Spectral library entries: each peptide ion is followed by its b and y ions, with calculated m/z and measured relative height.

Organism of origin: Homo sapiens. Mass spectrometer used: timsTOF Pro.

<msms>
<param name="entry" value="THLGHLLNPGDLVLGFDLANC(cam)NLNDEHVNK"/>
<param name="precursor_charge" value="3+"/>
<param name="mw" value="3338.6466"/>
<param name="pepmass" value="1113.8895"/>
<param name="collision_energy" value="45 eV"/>
<mass>239.114 409.219 492.275 497.283 546.278 578.299 626.326 634.841 659.362 678.802 684.375 740.917 741.353 770.862 772.446 842.962 855.396 886.489 900.476 930.421 957.018 968.480 992.536 1036.497 1040.564 1082.522 1129.573 1227.589 1242.553 1356.596 1357.671 1367.743 1422.193</mass>
<relInt>55 21 37 9 9 51 37 81 28 32 100 43 20 67 52 58 55 22 10 23 20 21 55 44 30 41 24 39 22 10 23 24 28</relInt>
<assignment>"b2+" "b4+" "b9++" "y4+" "b5+" "b11++" "y5+" "b12++" "b6+" "y11++" "b13++" "b14++" "y6+" "y13++" "b7+" "b16++" "y7+" "b8+" "b17++" "y16++" "b18++" "y8+" "b19++" "y18++" "b10+" "y9+" "b21++" "y22++" "y10+" "y11+" "b25++" "b13+" "b26++"</assignment>
</msms>

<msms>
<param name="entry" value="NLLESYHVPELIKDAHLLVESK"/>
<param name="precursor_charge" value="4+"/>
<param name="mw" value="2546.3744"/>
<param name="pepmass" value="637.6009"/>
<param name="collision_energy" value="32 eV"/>
<mass>234.145 341.218 363.187 413.245 429.211 448.764 462.256 470.261 506.277 570.325 575.340 626.867 683.409 688.424 720.356 796.456 825.483 826.438 845.991 857.415 896.520 914.520 1011.547 1039.568 1139.642 1182.579 1365.810 1494.853 1591.905</mass>
<relInt>64 34 45 61 26 56 70 45 37 68 39 63 100 46 19 69 10 10 70 10 37 59 10 37 22 45 22 10 23</relInt>
<assignment>"y2+" "b3+" "y3+" "y7++" "b7++" "y8++" "y4+" "b4+" "y9++" "y10++" "y5+" "y11++" "y12++" "y6+" "b6+" "y14++" "y7+" "b14++" "y15++" "b7+" "y8+" "y16++" "y9+" "y18++" "y10+" "b10+" "y12+" "y13+" "y14+"</assignment>
</msms>

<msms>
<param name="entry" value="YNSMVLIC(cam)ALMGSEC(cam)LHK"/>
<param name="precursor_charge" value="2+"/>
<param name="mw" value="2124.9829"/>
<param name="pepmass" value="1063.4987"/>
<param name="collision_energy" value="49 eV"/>
<mass>278.114 284.172 365.146 397.256 496.186 557.286 595.254 686.329 708.339 773.361 821.423 830.383 961.423 1052.490 1074.507 1145.544 1165.574 1305.575 1418.659 1531.743 1630.811</mass>
<relInt>44 21 68 23 33 63 100 75 90 46 50 58 54 26 51 36 11 31 9 32 22</relInt>
<assignment>"b2+" "y2+" "b3+" "y3+" "b4+" "y4+" "b5+" "y5+" "b6+" "y6+" "b7+" "y7+" "y8+" "b9+" "y9+" "y10+" "b10+" "y11+" "y12+" "y13+" "y14+"</assignment>
</msms>

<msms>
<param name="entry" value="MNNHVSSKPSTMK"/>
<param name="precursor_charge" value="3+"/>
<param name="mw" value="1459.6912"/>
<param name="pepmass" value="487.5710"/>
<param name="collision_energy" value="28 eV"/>
<mass>246.091 278.153 282.147 379.201 466.233 497.193 498.240 541.756 551.290 563.286 592.280 596.261 608.311 665.333 683.293 691.381 770.325 778.413 865.445 898.420 964.513 1101.572</mass>
<relInt>20 64 46 46 46 28 19 28 20 100 16 35 36 47 12 29 30 25 19 13 14 15</relInt>
<assignment>"b2+" "y2+" "y5++" "y3+" "y4+" "b4+" "b9++" "b10++" "y10++" "y5+" "b11++" "b5+" "y11++" "y12++" "b6+" "y6+" "b7+" "y7+" "y8+" "b8+" "y9+" "y10+"</assignment>
</msms>

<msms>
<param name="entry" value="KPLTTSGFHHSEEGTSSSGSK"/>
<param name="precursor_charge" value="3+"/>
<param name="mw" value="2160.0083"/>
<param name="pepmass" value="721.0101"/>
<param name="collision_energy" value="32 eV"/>
<mass>226.155 465.230 541.334 553.791 596.757 597.307 653.310 661.828 685.388 710.332 726.349 754.860 810.848 832.456 848.900 861.372 911.896 935.932 964.443 968.417 968.438 969.515 1007.959 1016.964 1055.449 1329.567</mass>
<relInt>39 33 44 41 67 51 48 31 31 100 94 52 31 9 22 20 34 31 36 34 56 10 39 55 10 31</relInt>
<assignment>"b2+" "y5+" "b5+" "b10++" "y12++" "b11++" "y7+" "b12++" "b7+" "y8+" "b13++" "b14++" "y16++" "b8+" "b16++" "y17++" "y18++" "b18++" "b19++" "y10+" "y19++" "b9+" "b20++" "y20++" "y11+" "y13+"</assignment>
</msms>

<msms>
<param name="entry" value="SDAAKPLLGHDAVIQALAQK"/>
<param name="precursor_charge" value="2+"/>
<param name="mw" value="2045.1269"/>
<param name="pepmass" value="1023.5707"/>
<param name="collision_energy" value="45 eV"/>
<mass>274.103 345.140 346.208 459.293 473.235 530.330 570.288 658.388 683.372 796.456 853.478 941.578 1250.685 1587.849</mass>
<relInt>40 41 41 42 37 38 9 10 11 54 24 100 10 24</relInt>
<assignment>"b3+" "b4+" "y3+" "y4+" "b5+" "y5+" "b6+" "y6+" "b7+" "b8+" "b9+" "y9+" "y12+" "b16+"</assignment>
</msms>

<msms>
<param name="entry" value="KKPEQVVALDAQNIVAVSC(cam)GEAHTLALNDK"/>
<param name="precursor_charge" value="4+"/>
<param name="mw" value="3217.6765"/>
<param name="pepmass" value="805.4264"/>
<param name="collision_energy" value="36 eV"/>
<mass>257.197 262.140 376.183 440.766 489.267 497.308 554.822 556.291 560.304 584.801 590.340 611.351 654.370 664.817 673.388 708.333 710.420 711.391 757.867 767.933 774.436 793.386 809.488 817.467 842.920 852.986 880.525 899.462 911.495 956.483 982.532 993.609 1020.513 1056.031 1108.636 1111.574 1113.545 1170.087 1179.673 1205.605 1307.732 1514.727 1534.859</mass>
<relInt>9 16 27 54 17 28 80 24 61 65 15 37 87 37 39 35 15 57 46 74 23 76 42 25 100 16 25 23 35 61 42 13 15 7 28 14 26 15 16 30 16 26 14</relInt>
<assignment>"b2+" "y2+" "y3+" "b8++" "y4+" "b9++" "b10++" "y10++" "y5+" "y11++" "b11++" "b5+" "b12++" "y12++" "y6+" "y13++" "b6+" "b13++" "y14++" "b14++" "y7+" "y15++" "b7+" "b15++" "y16++" "b16++" "b8+" "y17++" "y8+" "y18++" "y9+" "b9+" "y19++" "y20++" "b10+" "y10+" "y21++" "y22++" "b11+" "y23++" "b12+" "y14+" "b14+"</assignment>
</msms>

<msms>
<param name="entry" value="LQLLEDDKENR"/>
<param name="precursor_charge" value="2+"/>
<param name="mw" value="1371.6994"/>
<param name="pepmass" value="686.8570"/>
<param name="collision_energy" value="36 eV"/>
<mass>242.150 289.162 355.234 418.204 468.318 546.299 597.361 661.326 712.388 776.353 827.415 905.396 955.509 1018.480 1084.552 1131.564</mass>
<relInt>49 19 48 7 3 18 19 50 15 36 7 100 13 37 12 36</relInt>
<assignment>"b2+" "y2+" "b3+" "y3+" "b4+" "y4+" "b5+" "y5+" "b6+" "y6+" "b7+" "y7+" "b8+" "y8+" "b9+" "y9+"</assignment>
</msms>

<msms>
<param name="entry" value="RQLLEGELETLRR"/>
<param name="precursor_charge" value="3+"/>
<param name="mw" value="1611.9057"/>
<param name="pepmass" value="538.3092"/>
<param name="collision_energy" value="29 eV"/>
<mass>273.180 285.167 337.701 349.203 394.243 398.251 413.725 444.304 487.275 511.335 534.788 545.352 551.796 608.338 640.378 674.394 697.399 719.904 728.910 787.478 826.442 939.526 1068.568 1102.585 1215.669</mass>
<relInt>34 66 60 32 70 34 49 18 32 38 8 22 34 39 58 8 28 37 100 8 44 25 47 35 22</relInt>
<assignment>"y4++" "b2+" "y5++" "b6++" "y6++" "b3+" "b7++" "y3+" "y8++" "b4+" "b9++" "y4+" "y9++" "y10++" "b5+" "y5+" "b6+" "b12++" "y12++" "y6+" "b7+" "b8+" "b9+" "y9+" "y10+"</assignment>
</msms>

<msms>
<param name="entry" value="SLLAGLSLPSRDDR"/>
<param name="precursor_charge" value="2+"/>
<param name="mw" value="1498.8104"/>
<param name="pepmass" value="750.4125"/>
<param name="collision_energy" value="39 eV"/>
<mass>290.146 314.207 385.245 405.173 555.350 561.274 745.359 945.475 1058.559 1115.580 1210.679 1325.706</mass>
<relInt>100 86 70 56 32 54 30 30 24 51 51 27</relInt>
<assignment>"y2+" "b3+" "b4+" "y3+" "b6+" "y4+" "y6+" "y8+" "y9+" "y10+" "b12+" "b13+"</assignment>
</msms>